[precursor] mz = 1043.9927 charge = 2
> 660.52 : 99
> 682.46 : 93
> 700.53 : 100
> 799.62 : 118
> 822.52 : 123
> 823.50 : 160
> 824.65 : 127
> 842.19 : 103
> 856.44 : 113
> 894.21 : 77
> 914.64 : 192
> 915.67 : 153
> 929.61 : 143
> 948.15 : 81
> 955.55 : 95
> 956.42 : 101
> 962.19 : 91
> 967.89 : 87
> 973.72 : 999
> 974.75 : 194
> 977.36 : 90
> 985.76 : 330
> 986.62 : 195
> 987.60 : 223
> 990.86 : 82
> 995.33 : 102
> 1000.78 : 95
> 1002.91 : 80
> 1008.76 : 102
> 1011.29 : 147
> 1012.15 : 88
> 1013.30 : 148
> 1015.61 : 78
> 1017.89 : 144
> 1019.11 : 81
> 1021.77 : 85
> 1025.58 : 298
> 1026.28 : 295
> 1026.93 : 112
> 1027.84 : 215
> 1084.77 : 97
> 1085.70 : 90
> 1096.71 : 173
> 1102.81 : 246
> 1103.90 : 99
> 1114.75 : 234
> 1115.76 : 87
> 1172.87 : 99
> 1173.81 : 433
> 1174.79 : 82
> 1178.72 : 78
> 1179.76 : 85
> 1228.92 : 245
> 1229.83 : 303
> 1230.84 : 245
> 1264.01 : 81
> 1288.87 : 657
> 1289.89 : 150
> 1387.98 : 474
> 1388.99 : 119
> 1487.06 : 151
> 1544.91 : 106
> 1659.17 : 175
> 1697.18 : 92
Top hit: TGAAQGDVVDAEPSEGLVEDK - firm, 99%
Mods: none
Precursor mass error: +0.3 ppm
Matched intensity: 51%
Source protein: Agenet domain-containing protein (SELMODRAFT_415212, D8RVD7)
Location: 870-890
Neutral mass: 2085.971 Da
Order taken from the database: T1-A4, G6-D7, P13-E15, G16-V18, E19-K21
Peak assignments:
- y6, 660.52
- b8, 700.53
- b9, 799.62
- y17²⁺, 894.21
- b10, 914.64
- y9, 973.72
- y9+i, 974.75
- b11, 985.76
- b11+i, 986.62
- y10-H2O, 1084.77
- b12-H2O, 1096.71
- y10, 1102.81
- y10+i, 1103.90
- b12, 1114.75
- b12+i, 1115.76
- y11, 1173.81
- y11+i, 1174.79
- y12, 1288.87
- y12+i, 1289.89
- y13, 1387.98
- y13+i, 1388.99
- y14, 1487.06
- y16, 1659.17
- b18, 1697.18

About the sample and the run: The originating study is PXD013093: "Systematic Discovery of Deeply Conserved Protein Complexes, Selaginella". Origin (species): Selaginella moellendorffii. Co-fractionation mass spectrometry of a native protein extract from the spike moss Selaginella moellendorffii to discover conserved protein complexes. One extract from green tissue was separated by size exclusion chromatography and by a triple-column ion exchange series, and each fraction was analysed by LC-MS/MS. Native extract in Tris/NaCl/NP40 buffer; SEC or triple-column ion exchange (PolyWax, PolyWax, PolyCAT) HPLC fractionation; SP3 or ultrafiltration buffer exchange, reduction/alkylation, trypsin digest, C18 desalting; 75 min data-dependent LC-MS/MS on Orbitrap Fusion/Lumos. The sample: run type: fraction series; material: green tissue; extract: native protein extract, size exclusion chromatography; fraction: SEC fraction 12. Protein cleavage by trypsin. Instrument for these spectra: Orbitrap Fusion Lumos. MS2 resolution: low (0.5 m/z tolerance).